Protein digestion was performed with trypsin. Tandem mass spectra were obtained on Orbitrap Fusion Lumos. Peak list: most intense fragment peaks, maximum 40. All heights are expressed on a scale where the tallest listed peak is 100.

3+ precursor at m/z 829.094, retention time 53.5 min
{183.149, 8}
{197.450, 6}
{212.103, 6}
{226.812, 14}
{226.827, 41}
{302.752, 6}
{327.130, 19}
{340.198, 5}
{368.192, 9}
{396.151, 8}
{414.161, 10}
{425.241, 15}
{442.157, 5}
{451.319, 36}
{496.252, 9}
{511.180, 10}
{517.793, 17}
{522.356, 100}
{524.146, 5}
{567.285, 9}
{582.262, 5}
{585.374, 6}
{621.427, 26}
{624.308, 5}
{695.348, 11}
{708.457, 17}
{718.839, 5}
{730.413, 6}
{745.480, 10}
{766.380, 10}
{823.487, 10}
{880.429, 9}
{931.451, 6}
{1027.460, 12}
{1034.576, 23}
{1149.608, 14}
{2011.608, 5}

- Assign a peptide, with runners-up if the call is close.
  GAAPAAGGAAAGGM(ox)PLVDPNDSVAK(tmtpro) [very high, 98%]

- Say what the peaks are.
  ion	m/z
y2	522.356
y1	451.319
y3	621.427
y7	1034.576
int(DPN)	327.130
y4	708.457
y7++	517.793
int(PLVD)	425.241
y8	1149.608
b14	1027.460
b10	695.348
y5	823.487
int(PNDS)	414.161
b11	766.380
b13	880.429
b5	368.192
b7	496.252
int(PN)	212.103
b9	624.308
int(DPND)	442.157
a5	340.198

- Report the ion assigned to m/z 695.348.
  m/z 695.348 represents b10, namely the first 10 residues (GAAPAAGGAA), charge 1+.